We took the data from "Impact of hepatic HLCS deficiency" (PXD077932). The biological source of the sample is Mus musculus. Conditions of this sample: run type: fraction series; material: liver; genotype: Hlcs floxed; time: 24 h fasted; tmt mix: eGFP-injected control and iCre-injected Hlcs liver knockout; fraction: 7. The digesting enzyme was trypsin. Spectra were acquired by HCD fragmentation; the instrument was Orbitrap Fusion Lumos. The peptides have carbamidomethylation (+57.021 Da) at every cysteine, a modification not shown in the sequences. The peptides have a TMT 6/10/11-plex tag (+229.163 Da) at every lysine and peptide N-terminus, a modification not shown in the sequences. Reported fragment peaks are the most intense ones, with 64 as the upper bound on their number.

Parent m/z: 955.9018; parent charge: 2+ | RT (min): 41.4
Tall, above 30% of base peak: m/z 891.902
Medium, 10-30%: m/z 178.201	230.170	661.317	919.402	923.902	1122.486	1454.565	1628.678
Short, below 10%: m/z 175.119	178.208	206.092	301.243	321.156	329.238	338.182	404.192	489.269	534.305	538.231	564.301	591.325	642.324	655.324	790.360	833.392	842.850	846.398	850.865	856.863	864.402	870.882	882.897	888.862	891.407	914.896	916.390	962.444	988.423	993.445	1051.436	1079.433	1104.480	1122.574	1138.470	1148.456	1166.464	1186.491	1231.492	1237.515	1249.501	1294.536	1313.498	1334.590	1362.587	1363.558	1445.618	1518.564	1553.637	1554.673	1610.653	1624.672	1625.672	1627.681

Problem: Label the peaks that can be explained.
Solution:
ion	m/z
y1 +R	175.12
y2 +Y	338.18
b1 +V	329.24
b2 +C	489.27
b4 +GD	661.32
b5 +E	790.36
b6 +E	919.40
b7 +C	1079.43
b8 +S	1166.46
b9 +M[+15.9949]	1313.50
y2-NH3	321.16
y4-CH4SO	534.31
y9-CH4SO	1186.49
y12-CH4SO	1518.56
b8-H2O	1148.46
b9-CH4SO	1249.50
b10-CH4SO	1362.59
a1	301.24
a6	891.41
a7	1051.44
a8	1138.47
parent-CH4SO++	923.90
intact tag	230.17

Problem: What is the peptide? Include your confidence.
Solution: VCGDEECSM[+15.9949]LM[+15.9949]YR
Probability: 99%